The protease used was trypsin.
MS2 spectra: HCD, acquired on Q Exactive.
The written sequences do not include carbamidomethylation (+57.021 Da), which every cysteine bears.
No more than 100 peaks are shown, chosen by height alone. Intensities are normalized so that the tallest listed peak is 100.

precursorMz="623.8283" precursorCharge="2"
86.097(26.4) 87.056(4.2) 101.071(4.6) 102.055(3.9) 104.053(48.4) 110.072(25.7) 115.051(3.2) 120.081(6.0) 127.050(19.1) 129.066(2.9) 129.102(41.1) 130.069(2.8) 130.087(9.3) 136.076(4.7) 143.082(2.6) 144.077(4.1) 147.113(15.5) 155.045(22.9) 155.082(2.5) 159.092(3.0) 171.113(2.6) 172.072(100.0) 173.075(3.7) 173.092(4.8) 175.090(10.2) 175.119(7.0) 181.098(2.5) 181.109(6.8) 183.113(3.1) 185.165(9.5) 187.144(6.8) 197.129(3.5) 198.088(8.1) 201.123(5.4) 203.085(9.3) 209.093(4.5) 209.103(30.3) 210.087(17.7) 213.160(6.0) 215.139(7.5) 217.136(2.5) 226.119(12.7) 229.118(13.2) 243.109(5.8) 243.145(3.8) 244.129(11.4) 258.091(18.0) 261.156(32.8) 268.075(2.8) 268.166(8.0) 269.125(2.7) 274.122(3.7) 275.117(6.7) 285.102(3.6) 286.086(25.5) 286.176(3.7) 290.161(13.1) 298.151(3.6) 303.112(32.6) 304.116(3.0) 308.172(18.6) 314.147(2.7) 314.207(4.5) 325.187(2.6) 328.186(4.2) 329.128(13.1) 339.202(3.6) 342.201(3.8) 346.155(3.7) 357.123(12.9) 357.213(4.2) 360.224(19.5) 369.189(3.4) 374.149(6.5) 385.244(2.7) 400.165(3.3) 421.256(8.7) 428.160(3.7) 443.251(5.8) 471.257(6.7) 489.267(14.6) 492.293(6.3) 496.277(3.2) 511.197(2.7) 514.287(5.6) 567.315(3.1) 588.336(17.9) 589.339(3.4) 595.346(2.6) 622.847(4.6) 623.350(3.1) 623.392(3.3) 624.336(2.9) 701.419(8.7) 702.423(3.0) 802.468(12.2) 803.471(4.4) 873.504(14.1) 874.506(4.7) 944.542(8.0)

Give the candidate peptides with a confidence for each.
GNMAATIVEVNK
Posterior probability: 0.99

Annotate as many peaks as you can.
172.072 [b2+]; 104.053 [Imm-M]; 129.102 [y1-H2O+]; 261.156 [y2+]; 303.112 [b3+]; 86.097 [Imm-L/I]; 286.086 [b3-NH3+]; 155.045 [b2-NH3+]; 360.224 [y3+]; 588.336 [y5+]; 147.113 [y1+]; 489.267 [y4+]; 873.504 [y8+]; 229.118 [internal-VE]; 357.123 [b4-NH3+]; 802.468 [y7+]; 244.129 [y2-NH3+]; 175.090 [internal-MA-CO]; 185.165 [internal-IV-CO]; 130.087 [y1-NH3+]; 203.085 [internal-MA]; 701.419 [y6+]; 944.542 [y9+]; 268.166 [internal-ATI-H2O]; 215.139 [internal-TI]; 187.144 [internal-TI-CO]; 275.117 [a3+]; 471.257 [y4-H2O+]; 374.149 [b4+]; 213.160 [internal-IV]; 443.251 [internal-TIVE]; 201.123 [internal-VE-CO]; 173.092 [internal-AT]; 874.506 [y8+ iso1]; 314.207 [internal-TIV]; 803.471 [y7+ iso1]; 328.186 [internal-VEV]; 87.056 [Imm-N]; 357.213 [internal-AATI]; 144.077 [a2+]; 102.055 [Imm-E]; 342.201 [internal-IVE]; 243.145 [y2-H2O+]; 274.122 [internal-MAA]; 286.176 [internal-ATI]; 173.075 [b2+ iso1]; 428.160 [b5-NH3+]; 346.155 [a4+]; 285.102 [b3-H2O+]; 197.129 [internal-TI-H2O]; 589.339 [y5+ iso1]; 304.116 [b3+ iso1]; 702.423 [y6+ iso1]; 385.244 [internal-ATIV]; 143.082 [internal-AA]; 155.082 [internal-AT-H2O]

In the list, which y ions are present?
y1, y2, y3, y4, y5, y6, y7, y8 and y9.

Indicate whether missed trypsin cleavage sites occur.
No missed sites.

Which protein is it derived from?
RNA chaperone ProQ (proQ, A0AAW4AGL3), residues 176 to 187.